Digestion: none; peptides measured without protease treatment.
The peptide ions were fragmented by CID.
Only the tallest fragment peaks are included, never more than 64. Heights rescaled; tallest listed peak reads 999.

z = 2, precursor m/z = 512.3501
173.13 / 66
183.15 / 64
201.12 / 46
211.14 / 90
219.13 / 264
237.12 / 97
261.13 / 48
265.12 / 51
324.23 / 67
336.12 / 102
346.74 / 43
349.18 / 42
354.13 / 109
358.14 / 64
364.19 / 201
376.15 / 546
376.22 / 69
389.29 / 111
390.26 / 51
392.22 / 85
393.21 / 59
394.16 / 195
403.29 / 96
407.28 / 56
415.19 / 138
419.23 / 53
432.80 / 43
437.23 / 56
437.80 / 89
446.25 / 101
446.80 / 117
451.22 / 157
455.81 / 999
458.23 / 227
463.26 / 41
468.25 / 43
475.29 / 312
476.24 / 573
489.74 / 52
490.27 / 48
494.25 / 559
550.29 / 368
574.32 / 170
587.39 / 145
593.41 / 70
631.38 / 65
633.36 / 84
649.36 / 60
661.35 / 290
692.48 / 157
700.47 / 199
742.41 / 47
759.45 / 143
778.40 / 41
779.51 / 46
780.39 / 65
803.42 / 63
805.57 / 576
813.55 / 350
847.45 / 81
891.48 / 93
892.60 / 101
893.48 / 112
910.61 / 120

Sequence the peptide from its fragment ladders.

The precursor's neutral mass is 1022.686 Da, given m/z 512.3501 and charge 2+.

The y series goes from the C-terminus, and its starting value is water plus a proton (19.018):
y2 219.13: +200.11 = a gap, perhaps L/I + S, or T + V
y ion 587.39: +368.26 = a gap (residues unknown)
y ion 700.47: +113.08 = L/I
y ion 813.55: +113.08 = L/I
y ion 910.61: +97.06 = P
Taking the last y ion from MH+ leaves 113.08 = L/I

From a start of one proton (1.007), the b ions read from the N-terminal end:
b2 211.14: +210.13 = a gap, perhaps L/I + P
b3 324.23: +113.09 = L/I
b5 593.41: +269.18 = a gap, perhaps L/I + R
b6 692.48: +99.07 = V
b7 805.57: +113.09 = L/I
b8 892.60: +87.03 = S
Interval from the last b ion to the full peptide (MH+ less H2O): 113.08 = L/I

Across the two ladders, b 593.41 to the complement of y 587.39: 156.10 = R

The peptide that matches is LPLLRVLSI, with a calculated mass of 1022.685 Da. The ladders do not distinguish L from I.

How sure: 0.99
Labelled peaks: 183.15: a2, 201.12: y2-H2O, 211.14: b2, 219.13: y2, 324.23: b3, 346.74: b6^2+, 403.29: b7^2+, 407.28: y7^2+, 437.80: b8-H2O^2+, 446.80: b8^2+, 455.81: y8^2+, 587.39: y5, 593.41: b5, 692.48: b6, 700.47: y6, 805.57: b7, 813.55: y7, 892.60: b8, 910.61: y8
Another precursor seems to contribute: SYLPISPTF (2+), giving 364.19: b3, 451.22: y4, 574.32: b5, 661.35: b6